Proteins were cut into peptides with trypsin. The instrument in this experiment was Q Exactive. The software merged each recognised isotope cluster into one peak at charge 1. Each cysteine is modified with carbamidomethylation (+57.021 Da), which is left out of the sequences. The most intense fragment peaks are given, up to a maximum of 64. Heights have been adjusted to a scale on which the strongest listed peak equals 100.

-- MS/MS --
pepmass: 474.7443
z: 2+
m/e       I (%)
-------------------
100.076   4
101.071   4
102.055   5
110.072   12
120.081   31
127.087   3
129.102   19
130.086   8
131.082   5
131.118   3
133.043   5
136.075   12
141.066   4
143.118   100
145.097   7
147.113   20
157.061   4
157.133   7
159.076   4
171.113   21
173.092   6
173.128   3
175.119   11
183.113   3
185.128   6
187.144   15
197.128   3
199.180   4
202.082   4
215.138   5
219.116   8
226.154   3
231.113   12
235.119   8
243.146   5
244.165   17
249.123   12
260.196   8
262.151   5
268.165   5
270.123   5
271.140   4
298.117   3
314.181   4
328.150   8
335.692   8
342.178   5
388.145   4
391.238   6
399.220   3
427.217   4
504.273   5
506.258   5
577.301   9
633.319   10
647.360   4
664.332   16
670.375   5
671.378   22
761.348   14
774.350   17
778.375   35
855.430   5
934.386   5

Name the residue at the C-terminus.
Lysine [K].

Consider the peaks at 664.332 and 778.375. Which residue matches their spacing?
Observed difference: 114.043. Matching residue: asparagine (N). Residue mass: 114.043.

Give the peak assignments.
129.102	y1-H2O+
130.086	y1-NH3+
143.118	a2+
147.113	y1+
171.113	b2+
260.196	y2+
388.145	internal NSAD
391.238	y3+
506.258	y4+
577.301	y5+
664.332	y6+
761.348	y7-NH3+
778.375	y7+

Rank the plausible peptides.
GLNSADMLK
P(correct): 0.99
Also possible: none in contention

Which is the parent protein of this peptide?
Myosin heavy chain, fast skeletal muscle (zgc:66156, A0AB32TF38), residues 391 to 399; the same sequence is also encoded elsewhere (other genes: 8).

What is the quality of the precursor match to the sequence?
The theoretical value, m/z 474.7446, yields a relative error of -0.6 ppm.

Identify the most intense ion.
What appears at m/z 143.118 is a2+, namely the first 2 residues (GL), charge 1+, minus CO.

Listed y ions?
y1, y2, y3, y4, y5, y6 and y7.